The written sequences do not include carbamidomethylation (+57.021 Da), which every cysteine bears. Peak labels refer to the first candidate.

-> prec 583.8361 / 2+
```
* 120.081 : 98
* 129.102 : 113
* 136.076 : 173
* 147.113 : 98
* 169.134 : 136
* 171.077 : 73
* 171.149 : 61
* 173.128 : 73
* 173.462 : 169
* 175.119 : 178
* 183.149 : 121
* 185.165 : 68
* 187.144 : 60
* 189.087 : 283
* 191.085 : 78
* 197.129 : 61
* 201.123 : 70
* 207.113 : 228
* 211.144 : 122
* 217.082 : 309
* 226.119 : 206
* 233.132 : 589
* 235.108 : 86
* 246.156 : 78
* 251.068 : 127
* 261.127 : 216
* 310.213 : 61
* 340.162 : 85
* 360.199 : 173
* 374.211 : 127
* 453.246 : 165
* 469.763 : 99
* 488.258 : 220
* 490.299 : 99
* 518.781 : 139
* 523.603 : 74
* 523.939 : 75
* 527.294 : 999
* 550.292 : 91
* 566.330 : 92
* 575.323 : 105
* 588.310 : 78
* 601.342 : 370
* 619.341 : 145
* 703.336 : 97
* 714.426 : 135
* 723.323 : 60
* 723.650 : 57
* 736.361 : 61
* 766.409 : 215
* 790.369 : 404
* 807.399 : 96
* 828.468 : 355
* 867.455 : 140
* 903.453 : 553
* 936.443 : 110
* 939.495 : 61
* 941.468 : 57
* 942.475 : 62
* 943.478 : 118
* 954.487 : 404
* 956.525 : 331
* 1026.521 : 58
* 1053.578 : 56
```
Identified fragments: {"y1": 175.119, "a2": 183.149, "b2": 211.144, "PQN internal": 340.162, "y3": 360.199, "b4": 453.246, "y4": 488.258, "y9-NH3++": 518.781, "y9++": 527.294, "b5": 566.330, "precursor-NH3++": 575.323, "y5": 601.342, "y6": 714.426, "y7": 828.468, "y8-NH3": 939.495, "y8": 956.525, "y9": 1053.578}
Top hit: LPQNIIQGQR (prob. 0.99)
PTMs: none
Theoretical neutral mass: 1165.6568 Da
Bond coverage: 8 of 9
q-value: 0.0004
Measured neutral mass: 1165.658 Da

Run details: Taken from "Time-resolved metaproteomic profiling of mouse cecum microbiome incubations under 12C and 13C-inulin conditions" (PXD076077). Cecal microbial cells incubated anaerobically at 37 °C in 10-fold diluted Gifu medium with 4 g/l inulin or U-13C-inulin; proteins trypsin-digested; label-free DDA LC-MS/MS on Orbitrap Fusion. Proteolysis: trypsin. Precursors were fragmented using HCD; instrument: Orbitrap Fusion.